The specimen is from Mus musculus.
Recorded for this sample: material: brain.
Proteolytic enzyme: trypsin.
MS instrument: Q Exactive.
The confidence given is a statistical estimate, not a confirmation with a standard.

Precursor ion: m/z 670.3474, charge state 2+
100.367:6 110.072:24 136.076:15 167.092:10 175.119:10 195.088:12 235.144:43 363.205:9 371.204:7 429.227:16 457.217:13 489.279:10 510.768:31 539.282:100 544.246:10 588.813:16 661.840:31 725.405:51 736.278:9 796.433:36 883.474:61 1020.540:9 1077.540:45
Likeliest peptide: YVGHSAHVTNVR, near certain, 99%
Theoretical neutral mass: 1338.6793 Da; Explained intensity: 95%; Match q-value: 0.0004; Protein: Echinoderm microtubule-associated protein-like 6 (Eml6, Q5SQM0)
What each peak is: [(175.119, "y1"), (489.279, "y4"), (725.405, "y6"), (363.205, "y6^2"), (796.433, "y7"), (883.474, "y8"), (1020.540, "y9"), (510.768, "y9^2"), (1077.540, "y10"), (539.282, "y10^2"), (588.813, "y11^2"), (457.217, "b4"), (544.246, "b5"), (371.204, "y3-NH3"), (235.144, "a2"), (661.840, "parent-NH3^2"), (167.092, "int. GH-CO"), (195.088, "int. GH"), (110.072, "imm. H"), (136.076, "imm. Y")]